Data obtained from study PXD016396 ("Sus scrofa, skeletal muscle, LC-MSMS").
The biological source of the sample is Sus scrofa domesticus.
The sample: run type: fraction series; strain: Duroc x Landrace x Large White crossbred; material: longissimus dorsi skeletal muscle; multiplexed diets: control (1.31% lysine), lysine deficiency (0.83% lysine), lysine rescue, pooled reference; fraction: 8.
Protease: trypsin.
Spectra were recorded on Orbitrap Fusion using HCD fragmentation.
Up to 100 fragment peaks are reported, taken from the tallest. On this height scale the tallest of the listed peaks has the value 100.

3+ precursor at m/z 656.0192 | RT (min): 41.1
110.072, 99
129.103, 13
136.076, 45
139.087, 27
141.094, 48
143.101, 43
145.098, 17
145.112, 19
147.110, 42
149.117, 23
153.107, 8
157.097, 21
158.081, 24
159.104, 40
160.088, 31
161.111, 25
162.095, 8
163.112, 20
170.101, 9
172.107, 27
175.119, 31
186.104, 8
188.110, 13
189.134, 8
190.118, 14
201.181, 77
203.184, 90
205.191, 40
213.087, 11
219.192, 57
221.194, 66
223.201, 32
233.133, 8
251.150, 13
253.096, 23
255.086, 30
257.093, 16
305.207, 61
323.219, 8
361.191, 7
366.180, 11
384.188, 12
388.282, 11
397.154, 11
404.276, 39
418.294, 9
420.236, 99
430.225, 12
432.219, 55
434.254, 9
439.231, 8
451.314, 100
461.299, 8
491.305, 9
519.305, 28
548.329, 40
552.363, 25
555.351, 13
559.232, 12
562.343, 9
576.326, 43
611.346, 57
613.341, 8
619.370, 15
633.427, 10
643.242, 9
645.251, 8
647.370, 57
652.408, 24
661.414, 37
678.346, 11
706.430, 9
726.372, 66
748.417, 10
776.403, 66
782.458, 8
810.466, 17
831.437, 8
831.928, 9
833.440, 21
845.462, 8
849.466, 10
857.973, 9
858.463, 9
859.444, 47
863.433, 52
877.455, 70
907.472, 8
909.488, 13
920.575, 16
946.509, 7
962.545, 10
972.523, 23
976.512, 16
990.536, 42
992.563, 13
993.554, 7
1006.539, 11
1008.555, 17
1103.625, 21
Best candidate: (+304.21)-DVGAETLLHDC(+57.02)K(+304.21)
Probability: 99%
Chemical formula: C70[13C]14H140N22[15N]2O27S; Calculated monoisotopic mass: 1965.0451 Da; Precursor error: -4.7 ppm; Cleavages seen: 11 of 11; Precursor neutral mass: 1965.036 Da; Order not fixed by the main ion series: none
Peaks accounted for: 451.314 y1 | 611.346 y2 | 726.372 y3 | 863.433 y4 | 432.219 y4^2+ | 976.512 y5 | 420.236 b1 | 519.305 b2 | 576.326 b3 | 647.370 b4 | 776.403 b5 | 877.455 b6 | 990.536 b7 | 1103.625 b8 | 859.444 b6-H2O | 972.523 b7-H2O | 491.305 a2 | 548.329 a3 | 619.370 a4 | 962.545 a7 | 110.072 immonium H